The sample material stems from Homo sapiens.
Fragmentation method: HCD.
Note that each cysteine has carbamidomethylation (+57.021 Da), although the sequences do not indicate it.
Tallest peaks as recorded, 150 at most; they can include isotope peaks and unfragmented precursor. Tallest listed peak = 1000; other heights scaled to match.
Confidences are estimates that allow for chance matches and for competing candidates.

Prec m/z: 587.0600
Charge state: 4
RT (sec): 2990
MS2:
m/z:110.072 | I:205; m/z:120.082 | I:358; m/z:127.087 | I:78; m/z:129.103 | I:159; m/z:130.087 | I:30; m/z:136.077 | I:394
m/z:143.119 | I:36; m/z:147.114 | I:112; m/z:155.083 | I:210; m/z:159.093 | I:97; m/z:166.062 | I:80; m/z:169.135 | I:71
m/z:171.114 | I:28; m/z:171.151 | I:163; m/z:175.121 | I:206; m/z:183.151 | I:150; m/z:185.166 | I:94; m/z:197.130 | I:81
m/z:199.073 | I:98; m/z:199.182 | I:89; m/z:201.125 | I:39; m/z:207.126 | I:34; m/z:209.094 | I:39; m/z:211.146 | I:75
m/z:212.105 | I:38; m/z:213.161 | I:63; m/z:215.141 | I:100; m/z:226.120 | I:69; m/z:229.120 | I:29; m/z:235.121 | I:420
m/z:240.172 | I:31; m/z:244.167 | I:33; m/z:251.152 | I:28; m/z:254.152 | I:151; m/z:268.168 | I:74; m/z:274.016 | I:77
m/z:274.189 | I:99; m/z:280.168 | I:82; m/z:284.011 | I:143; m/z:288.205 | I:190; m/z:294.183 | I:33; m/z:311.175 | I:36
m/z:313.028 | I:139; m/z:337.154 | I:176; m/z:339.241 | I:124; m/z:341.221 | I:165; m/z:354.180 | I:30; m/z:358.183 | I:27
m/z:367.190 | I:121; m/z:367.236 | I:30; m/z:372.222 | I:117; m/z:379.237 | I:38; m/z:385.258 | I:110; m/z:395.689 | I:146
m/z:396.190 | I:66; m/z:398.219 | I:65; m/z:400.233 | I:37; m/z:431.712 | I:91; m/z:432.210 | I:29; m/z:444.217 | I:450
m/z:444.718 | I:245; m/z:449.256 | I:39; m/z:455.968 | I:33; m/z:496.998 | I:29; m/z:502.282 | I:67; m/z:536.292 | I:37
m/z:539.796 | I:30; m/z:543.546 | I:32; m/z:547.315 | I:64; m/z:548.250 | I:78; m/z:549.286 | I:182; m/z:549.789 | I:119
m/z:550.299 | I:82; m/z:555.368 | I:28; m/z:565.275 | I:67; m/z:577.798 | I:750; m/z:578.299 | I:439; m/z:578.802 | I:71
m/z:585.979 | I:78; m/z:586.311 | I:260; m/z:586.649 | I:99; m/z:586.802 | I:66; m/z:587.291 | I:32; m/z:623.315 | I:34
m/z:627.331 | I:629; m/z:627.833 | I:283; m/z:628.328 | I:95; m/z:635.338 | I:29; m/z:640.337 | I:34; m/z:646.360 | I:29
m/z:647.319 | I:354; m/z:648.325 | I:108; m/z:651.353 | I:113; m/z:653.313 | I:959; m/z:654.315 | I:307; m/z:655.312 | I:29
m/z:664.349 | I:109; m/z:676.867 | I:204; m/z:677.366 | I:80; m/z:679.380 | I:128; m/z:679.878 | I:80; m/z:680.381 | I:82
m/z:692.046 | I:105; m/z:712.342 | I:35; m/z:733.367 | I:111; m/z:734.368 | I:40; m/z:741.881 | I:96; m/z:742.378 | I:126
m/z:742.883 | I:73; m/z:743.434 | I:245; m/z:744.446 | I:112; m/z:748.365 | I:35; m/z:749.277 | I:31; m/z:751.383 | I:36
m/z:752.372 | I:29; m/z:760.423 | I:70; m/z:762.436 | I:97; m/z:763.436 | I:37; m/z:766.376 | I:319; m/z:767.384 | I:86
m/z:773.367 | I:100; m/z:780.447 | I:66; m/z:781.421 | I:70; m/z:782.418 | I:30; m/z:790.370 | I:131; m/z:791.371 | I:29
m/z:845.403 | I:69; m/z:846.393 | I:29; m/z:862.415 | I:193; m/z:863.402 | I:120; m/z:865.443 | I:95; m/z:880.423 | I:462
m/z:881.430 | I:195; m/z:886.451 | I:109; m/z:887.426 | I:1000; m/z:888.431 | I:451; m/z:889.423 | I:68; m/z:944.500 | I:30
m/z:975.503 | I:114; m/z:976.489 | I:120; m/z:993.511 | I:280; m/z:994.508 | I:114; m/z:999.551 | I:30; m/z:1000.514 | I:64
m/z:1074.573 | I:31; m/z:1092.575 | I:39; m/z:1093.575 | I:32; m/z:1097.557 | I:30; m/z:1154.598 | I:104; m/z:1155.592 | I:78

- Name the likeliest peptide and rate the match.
  QPQPNVSELVVGPLPHPSYMR
How sure: very strong, 99%

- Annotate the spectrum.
  175.121 (y1) | 653.313 (y5) | 790.370 (y6) | 395.689 (y6 2+) | 887.426 (y7) | 444.217 (y7 2+) | 1000.514 (y8) | 1097.557 (y9) | 549.286 (y9 2+) | 1154.598 (y10) | 577.798 (y10 2+) | 627.331 (y11 2+) | 676.867 (y12 2+) | 226.120 (b2) | 354.180 (b3) | 565.275 (b5) | 664.349 (b6) | 751.383 (b7) | 880.423 (b8) | 993.511 (b9) | 1092.575 (b10) | 209.094 (b2-NH3) | 337.154 (b3-NH3) | 548.250 (b5-NH3) | 647.319 (b6-NH3) | 733.367 (b7-H2O) | 862.415 (b8-H2O) | 863.402 (b8-NH3) | 975.503 (b9-H2O) | 976.489 (b9-NH3) | 1074.573 (b10-H2O) | 782.418 (parent 3+) | 127.087 (internal-GP-CO) | 155.083 (internal-GP) | 183.151 (internal-PL-CO) | 185.166 (internal-LV-CO) | 207.126 (internal-PH-CO) | 211.146 (internal-PL) | 212.105 (internal-PN) | 213.161 (internal-LV) | 235.121 (internal-PH) | 254.152 (internal-VGP) | 268.168 (internal-GPL) | 311.175 (internal-PNV) | 367.236 (internal-VGPL) | 640.337 (internal-PNVSEL) | 110.072 (immonium H) | 136.077 (immonium Y) | 396.190 (y6 2+ isotope) | 444.718 (y7 2+ isotope) | 549.789 (y9 2+ isotope) | 578.299 (y10 2+ isotope) | 578.802 (y10 2+ 2nd isotope) | 627.833 (y11 2+ isotope) | 648.325 (b6-NH3 isotope) | 654.315 (y5 isotope) | 677.366 (y12 2+ isotope) | 734.368 (b7-H2O isotope) | 791.371 (y6 isotope) | 881.430 (b8 isotope) | 888.431 (y7 isotope) | 994.508 (b9 isotope) | 1093.575 (b10 isotope) | 1155.592 (y10 isotope)

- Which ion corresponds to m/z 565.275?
  The peak at m/z 565.275 belongs to b5, i.e. the first 5 residues (QPQPN), charge 1+.

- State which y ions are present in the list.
  y1, y5, y6, y7, y8, y9, y10, y11 and y12.

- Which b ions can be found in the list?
  b2, b3, b5, b6, b7, b8, b9 and b10.